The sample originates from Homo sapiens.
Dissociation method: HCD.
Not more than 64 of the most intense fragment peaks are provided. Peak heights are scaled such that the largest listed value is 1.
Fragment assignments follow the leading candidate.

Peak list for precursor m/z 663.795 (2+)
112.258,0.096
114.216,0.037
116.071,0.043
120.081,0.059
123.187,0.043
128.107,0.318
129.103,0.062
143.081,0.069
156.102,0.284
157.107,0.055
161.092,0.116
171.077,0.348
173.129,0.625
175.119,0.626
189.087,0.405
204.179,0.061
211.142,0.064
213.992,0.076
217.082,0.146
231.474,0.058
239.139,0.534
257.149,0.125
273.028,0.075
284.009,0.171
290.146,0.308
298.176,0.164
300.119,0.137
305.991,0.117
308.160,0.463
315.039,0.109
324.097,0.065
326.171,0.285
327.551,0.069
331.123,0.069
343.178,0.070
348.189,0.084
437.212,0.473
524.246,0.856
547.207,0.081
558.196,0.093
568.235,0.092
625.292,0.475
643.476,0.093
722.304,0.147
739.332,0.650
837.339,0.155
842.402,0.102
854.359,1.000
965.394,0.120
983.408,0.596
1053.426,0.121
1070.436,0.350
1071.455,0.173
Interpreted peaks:
175.119: y1 +R
290.146: y2 +D
437.212: y3 +F
524.246: y4 +S
625.292: y5 +T
739.332: y6 +N
854.359: y7 +D
983.408: y8 +E
1070.436: y9 +S
156.102: b1 +(ac)-L
257.149: b2 +T
157.107: y1-H2O
722.304: y6-NH3
837.339: y7-NH3
965.394: y8-H2O
239.139: b2-H2O
326.171: b3-H2O
128.107: a1
161.092: internal TS-CO
171.077: internal TS-H2O
189.087: internal TS
217.082: internal SE
331.123: internal DNT
120.081: F immonium
Candidate peptides: {"(ac)-LTSEDNTSFDR": "near certain"}
PTMs: acetylation on the N-terminus
Formula: C54H83N15O24
Monoisotopic mass: 1325.5735 Da
Source protein: Src-like-adapter (SLA, Q13239)
Position in protein: 239-249
Organism: Homo sapiens
Observed mass: 1325.575 Da
Stretches of unproven order: none